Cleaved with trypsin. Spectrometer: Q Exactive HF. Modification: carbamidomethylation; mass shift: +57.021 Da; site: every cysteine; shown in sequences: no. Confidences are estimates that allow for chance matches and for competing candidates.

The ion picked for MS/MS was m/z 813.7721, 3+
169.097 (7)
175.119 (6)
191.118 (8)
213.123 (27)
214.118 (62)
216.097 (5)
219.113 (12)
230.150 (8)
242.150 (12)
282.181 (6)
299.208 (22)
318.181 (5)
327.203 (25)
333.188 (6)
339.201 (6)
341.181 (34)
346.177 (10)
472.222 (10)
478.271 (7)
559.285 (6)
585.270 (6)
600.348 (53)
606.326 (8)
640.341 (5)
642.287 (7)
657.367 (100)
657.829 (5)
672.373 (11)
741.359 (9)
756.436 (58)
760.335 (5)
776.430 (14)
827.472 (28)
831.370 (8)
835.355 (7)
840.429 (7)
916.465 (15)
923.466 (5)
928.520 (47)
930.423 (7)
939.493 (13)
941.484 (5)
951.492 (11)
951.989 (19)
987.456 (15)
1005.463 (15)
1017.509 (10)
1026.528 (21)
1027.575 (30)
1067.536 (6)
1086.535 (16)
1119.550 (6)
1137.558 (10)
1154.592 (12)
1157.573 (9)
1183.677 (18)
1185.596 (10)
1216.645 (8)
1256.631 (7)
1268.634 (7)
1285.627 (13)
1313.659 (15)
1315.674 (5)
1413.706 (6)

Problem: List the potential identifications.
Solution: AAALPFTPGMEAVGVVTAVGPGLTGR (99%)

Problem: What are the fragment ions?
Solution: 175.119 y1 | 333.188 y3 | 600.348 y6 | 657.367 y7 | 756.436 y8 | 827.472 y9 | 928.520 y10 | 1183.677 y13 | 214.118 b3 | 327.203 b4 | 672.373 b7 | 1086.535 b11 | 1157.573 b12 | 1256.631 b13 | 1313.659 b14 | 640.341 y7-NH3 | 299.208 a4 | 282.181 internal ALP | 346.177 internal PFT | 585.270 internal PGMEAV

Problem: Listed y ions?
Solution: y1, y3, y6, y7, y8, y9, y10 and y13.